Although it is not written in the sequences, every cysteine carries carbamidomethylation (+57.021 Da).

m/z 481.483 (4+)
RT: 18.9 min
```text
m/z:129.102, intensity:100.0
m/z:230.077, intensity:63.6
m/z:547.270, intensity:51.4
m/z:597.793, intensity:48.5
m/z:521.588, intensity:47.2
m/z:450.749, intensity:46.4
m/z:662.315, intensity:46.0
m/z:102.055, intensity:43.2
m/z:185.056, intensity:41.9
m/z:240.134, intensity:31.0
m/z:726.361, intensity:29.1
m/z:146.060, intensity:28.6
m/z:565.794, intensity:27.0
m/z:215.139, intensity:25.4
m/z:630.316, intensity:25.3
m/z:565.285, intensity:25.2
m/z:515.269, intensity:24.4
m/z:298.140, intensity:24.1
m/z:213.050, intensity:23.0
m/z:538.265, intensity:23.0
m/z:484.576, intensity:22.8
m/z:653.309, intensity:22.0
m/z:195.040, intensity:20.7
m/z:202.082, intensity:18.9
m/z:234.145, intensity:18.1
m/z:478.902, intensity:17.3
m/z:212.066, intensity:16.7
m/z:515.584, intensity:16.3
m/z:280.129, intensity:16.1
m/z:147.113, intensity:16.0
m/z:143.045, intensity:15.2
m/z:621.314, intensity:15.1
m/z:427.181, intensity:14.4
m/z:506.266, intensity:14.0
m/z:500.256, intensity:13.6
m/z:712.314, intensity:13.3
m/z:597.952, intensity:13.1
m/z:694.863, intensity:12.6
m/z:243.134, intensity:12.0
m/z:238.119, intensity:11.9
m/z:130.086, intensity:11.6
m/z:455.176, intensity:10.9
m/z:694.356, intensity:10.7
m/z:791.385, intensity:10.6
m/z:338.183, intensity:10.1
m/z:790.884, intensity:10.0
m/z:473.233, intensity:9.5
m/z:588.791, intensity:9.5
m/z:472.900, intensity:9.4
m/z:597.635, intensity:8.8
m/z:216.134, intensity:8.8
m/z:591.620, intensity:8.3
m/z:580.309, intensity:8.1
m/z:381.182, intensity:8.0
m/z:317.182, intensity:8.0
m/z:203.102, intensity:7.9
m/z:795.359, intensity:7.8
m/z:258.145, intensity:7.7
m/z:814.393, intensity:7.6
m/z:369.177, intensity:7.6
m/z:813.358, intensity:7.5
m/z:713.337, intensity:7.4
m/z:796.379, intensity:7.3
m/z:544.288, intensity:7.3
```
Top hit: DNLEKETEGLRQEM[+15.9949]SK
Conf.: high
Modifications: oxidation on M14
Matched intensity: 57%
Cleavages seen: 9 of 15
Species: Homo sapiens
Measured neutral mass: 1921.903 Da
Order not shown by the fragments: D1-N2, E8-E13
Peak labels: imm. E 102.055, y1-H2O 129.102, y1-NH3 130.086, y1 147.113, a2 202.082, b2-H2O 212.066, b2-NH3 213.050, y2-H2O 216.134, b2 230.077, y2 234.145, y3-CH4SO 317.182, y3 381.182, b4-NH3 455.176, y12³⁺ 484.576, y9-CH4SO²⁺ 515.269, y9-H2O²⁺ 538.265, y9²⁺ 547.270, y14³⁺ 565.285, y10-CH4SO²⁺ 565.794, y10-H2O²⁺ 588.791, y10²⁺ 597.793, y11-CH4SO²⁺ 630.316, y11-H2O²⁺ 653.309, y11²⁺ 662.315, b6-NH3 712.314, y12²⁺ 726.361, y13²⁺ 790.884, y13²⁺ isotope 791.385, b7-NH3 813.358

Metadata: Sample: Homo sapiens. For these spectra the fragmentation method was HCD.